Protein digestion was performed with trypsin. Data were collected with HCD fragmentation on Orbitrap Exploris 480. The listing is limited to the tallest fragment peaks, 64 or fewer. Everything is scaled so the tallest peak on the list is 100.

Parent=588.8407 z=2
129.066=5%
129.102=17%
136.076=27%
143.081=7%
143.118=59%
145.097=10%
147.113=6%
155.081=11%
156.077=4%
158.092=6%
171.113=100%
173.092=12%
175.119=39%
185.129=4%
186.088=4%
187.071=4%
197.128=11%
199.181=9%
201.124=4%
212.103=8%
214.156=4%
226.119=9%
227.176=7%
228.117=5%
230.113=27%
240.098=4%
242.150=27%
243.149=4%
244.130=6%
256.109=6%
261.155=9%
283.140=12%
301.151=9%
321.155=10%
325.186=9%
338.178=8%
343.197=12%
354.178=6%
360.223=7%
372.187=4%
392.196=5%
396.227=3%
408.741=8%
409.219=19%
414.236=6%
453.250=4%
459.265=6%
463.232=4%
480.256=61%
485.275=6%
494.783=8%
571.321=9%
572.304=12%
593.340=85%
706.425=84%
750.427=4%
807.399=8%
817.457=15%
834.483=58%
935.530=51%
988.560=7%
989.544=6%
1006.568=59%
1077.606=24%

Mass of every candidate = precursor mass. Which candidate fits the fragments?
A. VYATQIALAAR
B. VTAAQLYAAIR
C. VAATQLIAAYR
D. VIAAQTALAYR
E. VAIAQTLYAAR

C; VAATQLIAAYR.

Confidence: firm
Ion assignments: 136.076 [immonium Y], 143.081 [int(AA)], 143.118 [a2], 145.097 [int(AT-28)], 155.081 [int(AT-18)], 158.092 [y1-17], 171.113 [b2], 173.092 [int(AT)], 175.119 [y1], 185.129 [int(IA)], 199.181 [int(LI-28)], 212.103 [int(TQ-18)], 214.156 [a3], 226.119 [int(AAT-18)], 227.176 [int(LI)], 230.113 [int(TQ)], 242.150 [b3], 244.130 [int(AAT)], 283.140 [int(ATQ-18)], 301.151 [int(ATQ)], 321.155 [y2-17], 325.186 [b4-18], 338.178 [y2], 343.197 [b4], 372.187 [int(AATQ)], 392.196 [y3-17], 409.219 [y3], 414.236 [int(ATQL)], 453.250 [b5-18], 459.265 [y8-18^2], 463.232 [y4-17], 480.256 [y4], 494.783 [y9-18^2], 593.340 [y5], 706.425 [y6], 817.457 [y7-17], 834.483 [y7], 935.530 [y8], 988.560 [y9-18], 989.544 [y9-17], 1006.568 [y9], 1077.606 [y10]